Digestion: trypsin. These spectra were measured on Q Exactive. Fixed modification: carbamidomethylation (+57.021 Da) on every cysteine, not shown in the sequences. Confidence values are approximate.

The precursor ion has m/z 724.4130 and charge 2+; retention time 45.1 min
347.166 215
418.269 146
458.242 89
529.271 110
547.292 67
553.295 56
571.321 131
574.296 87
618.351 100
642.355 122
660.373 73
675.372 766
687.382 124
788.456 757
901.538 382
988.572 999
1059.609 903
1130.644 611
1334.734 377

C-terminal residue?
Lysine, written K.

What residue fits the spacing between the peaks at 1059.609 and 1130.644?
The gap equals 71.035 and corresponds to alanine (A), which has a residue mass of 71.037.

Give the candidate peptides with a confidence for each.
IGFAASLLGEALTGK
How sure: 0.99
Other contenders: none in contention

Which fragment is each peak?
418.27 y4
529.27 b6-H2O
547.29 b6
618.35 y6
642.36 b7-H2O
660.37 b7
675.37 y7
788.46 y8
901.54 y9
988.57 y10
1059.61 y11
1130.64 y12
1334.73 y14

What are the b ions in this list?
b6 and b7.

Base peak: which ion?
m/z: 988.572 | Ion: y10 | Description: the last 10 residues (SLLGEALTGK), charge 1+

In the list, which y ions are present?
y4, y6, y7, y8, y9, y10, y11, y12 and y14.